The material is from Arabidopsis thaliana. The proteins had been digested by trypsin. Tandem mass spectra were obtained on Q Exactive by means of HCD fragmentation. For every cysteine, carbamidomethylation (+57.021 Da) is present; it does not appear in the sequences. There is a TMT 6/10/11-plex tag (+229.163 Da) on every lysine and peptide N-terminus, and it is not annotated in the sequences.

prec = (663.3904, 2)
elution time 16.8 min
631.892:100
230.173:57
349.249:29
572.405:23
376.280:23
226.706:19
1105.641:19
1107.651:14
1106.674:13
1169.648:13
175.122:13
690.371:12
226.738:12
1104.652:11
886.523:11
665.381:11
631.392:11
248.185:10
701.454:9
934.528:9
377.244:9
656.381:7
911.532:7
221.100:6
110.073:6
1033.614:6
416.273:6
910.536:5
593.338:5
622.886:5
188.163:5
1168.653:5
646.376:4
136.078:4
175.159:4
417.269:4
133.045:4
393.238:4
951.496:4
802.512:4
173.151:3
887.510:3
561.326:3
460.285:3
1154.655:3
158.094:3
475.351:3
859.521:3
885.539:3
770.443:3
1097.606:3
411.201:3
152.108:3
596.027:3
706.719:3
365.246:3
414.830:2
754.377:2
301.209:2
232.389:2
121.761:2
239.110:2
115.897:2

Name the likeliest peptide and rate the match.
FM(ox)TEPVK 99%

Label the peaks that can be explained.
y1 = 376.280 | y2 = 475.351 | y3 = 572.405 | y4 = 701.454 | b1 = 377.244 | b4 = 754.377 | y5-NH3²⁺ = 393.238 | y6-CH4SO = 885.539 | b2-CH4SO = 460.285 | b3-CH4SO = 561.326 | b4-CH4SO = 690.371 | a1 = 349.249 | p-CH4SO²⁺ = 631.392 | intact tag = 230.173

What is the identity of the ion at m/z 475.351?
m/z 475.351 represents y2, namely the last 2 residues (VK), charge 1+.

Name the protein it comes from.
Eukaryotic initiation factor 4A-III homolog (EIF4A3, Q94A52), residues 229 to 235 (shared; other genes: 3).

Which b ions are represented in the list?
b1 and b4.

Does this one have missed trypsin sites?
Count: 0.